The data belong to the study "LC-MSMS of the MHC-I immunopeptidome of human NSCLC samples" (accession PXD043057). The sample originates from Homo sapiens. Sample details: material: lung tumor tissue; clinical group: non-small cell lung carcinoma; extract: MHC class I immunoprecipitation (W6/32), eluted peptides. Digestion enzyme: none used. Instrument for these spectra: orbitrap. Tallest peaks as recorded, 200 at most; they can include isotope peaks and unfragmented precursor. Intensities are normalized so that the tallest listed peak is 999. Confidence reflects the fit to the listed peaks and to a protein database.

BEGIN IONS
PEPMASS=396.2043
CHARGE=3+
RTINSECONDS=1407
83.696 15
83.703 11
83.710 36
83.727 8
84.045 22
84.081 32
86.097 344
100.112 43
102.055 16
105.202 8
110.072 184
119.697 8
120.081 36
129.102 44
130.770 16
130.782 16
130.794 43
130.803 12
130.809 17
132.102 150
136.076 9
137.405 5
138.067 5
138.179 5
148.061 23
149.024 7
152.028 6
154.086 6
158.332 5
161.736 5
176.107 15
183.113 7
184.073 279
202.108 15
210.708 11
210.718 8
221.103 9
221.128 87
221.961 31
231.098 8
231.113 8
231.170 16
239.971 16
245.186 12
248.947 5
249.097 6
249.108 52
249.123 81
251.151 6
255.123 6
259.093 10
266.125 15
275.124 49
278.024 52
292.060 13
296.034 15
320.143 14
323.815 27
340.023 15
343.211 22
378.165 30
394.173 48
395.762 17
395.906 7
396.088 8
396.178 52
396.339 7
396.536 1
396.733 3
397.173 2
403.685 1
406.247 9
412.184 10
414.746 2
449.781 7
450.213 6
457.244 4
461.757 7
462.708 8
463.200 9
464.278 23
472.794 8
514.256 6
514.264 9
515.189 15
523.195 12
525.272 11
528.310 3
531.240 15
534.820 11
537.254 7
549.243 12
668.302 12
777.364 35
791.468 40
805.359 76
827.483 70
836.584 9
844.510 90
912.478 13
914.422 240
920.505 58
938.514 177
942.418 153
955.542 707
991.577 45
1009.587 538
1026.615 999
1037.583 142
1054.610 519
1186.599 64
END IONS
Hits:
1. HHHHQQHLL: 99%
Calculated mass: 1185.5904 Da; Protein: Mastermind-like protein 2 (MAML2, Q8IZL2); Residues: 131-139
Fragment assignments: 132.10 (y1); 245.19 (y2); 912.48 (y7); 525.27 (y8 2+); 275.12 (b2); 138.07 (b2 2+); 412.18 (b3); 549.24 (b4); 805.36 (b6); 942.42 (b7); 394.17 (b3-H2O); 462.71 (b7-H2O 2+); 463.20 (b7-NH3 2+); 777.36 (a6); 914.42 (a7); 1186.60 (precursor); 84.05 (imm. Q-NH3); 86.10 (imm. L/I); 110.07 (imm. H)